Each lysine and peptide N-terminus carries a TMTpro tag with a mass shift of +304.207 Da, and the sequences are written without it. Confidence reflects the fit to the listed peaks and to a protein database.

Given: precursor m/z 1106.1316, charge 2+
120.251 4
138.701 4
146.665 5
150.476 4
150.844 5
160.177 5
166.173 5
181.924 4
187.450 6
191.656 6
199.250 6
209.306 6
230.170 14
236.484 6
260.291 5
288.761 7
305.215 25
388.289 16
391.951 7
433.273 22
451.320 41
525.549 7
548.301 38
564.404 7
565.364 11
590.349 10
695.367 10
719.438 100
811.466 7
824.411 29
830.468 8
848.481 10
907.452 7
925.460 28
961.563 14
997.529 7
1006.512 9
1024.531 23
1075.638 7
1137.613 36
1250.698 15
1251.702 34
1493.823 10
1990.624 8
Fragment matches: {"451.320": "y1", "565.364": "y2", "719.438": "y4", "848.481": "y5", "961.563": "y6", "433.273": "b1", "548.301": "b2", "695.367": "b3", "824.411": "b4", "925.460": "b5", "1024.531": "b6", "1137.613": "b7", "1250.698": "b8", "830.468": "y5-H2O", "907.452": "b5-H2O", "1006.512": "b6-H2O", "305.215": "intact tag"}
Matches:
1) QDFETVLLLEPGNK	99%
Modified residues: only the fixed ones; Calculated mass: 2210.2444 Da; Bonds covered: 12 of 13; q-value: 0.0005; From protein: RNA polymerase II-associated protein 3 (Rpap3, Q9D706); Protein positions: 373-386

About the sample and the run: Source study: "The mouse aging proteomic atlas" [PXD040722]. The sample was obtained from Mus musculus. The sample: strain: C57BL/6J; genotype: wild type; mixed in run: ages 6, 15, 24 and 30 months. Protein cleavage by trypsin. Instrument | Orbitrap Fusion Lumos.